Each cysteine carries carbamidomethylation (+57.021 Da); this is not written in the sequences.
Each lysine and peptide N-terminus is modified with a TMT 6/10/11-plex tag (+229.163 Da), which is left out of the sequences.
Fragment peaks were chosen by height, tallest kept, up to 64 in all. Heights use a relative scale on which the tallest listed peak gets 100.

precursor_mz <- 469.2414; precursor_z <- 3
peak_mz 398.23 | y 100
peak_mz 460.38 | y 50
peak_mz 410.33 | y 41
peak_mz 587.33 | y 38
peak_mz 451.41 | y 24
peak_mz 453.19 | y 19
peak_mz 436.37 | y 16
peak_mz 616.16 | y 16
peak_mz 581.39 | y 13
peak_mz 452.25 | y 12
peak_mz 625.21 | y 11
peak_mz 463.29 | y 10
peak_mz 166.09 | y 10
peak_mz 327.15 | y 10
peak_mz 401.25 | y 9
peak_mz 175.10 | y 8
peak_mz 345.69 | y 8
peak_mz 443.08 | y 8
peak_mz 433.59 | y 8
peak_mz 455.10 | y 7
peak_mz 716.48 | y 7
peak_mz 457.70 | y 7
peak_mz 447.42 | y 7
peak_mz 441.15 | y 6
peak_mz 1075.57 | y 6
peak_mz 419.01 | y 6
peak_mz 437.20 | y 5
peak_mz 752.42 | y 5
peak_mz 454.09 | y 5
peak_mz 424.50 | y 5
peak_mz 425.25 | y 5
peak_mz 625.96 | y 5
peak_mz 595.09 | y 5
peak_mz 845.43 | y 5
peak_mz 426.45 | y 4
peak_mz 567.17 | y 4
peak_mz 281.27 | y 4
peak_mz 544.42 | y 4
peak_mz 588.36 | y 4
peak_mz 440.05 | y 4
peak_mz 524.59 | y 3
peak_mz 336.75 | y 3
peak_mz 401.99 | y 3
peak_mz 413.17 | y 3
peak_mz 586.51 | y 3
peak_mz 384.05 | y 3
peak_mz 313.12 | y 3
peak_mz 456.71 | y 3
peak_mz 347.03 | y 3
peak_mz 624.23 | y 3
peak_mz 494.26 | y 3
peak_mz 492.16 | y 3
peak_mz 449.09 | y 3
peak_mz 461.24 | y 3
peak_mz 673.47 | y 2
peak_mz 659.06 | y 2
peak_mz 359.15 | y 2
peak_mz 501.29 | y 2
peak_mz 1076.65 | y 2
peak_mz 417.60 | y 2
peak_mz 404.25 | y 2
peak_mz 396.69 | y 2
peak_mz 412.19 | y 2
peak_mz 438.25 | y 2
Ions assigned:
175.10 → y1 +R
166.09 → y2++ +R
460.38 → y3 +E
281.27 → y4++ +T
410.33 → y6++ +EE
587.33 → b3 +ELD
716.48 → b4 +E
845.43 → b5 +E
1075.57 → b7 +TE
616.16 → b8++ +R
401.25 → y6-H2O++
463.29 → prec-H2O+++
461.24 → y3 iso1
588.36 → b3 iso1
1076.65 → b7 iso1
Putative peptide: ELDEETERR
ID confidence: 0.99
Chemical formula: C54[13C]4H97N16[15N]O23
Precursor error: -1.7 ppm
Matched intensity: 36%
Backbone bonds with an ion: 6 of 8
Protein match: Periplakin (PPL, O60437)
Observed mass: 1404.702 Da

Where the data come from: The analysed material came from Homo sapiens. Sample details: fraction: 2. Protease for the digest: trypsin. How were the spectra acquired? On Orbitrap Fusion Lumos, using CID. Low-resolution MS/MS; allow 0.5 m/z on fragment masses.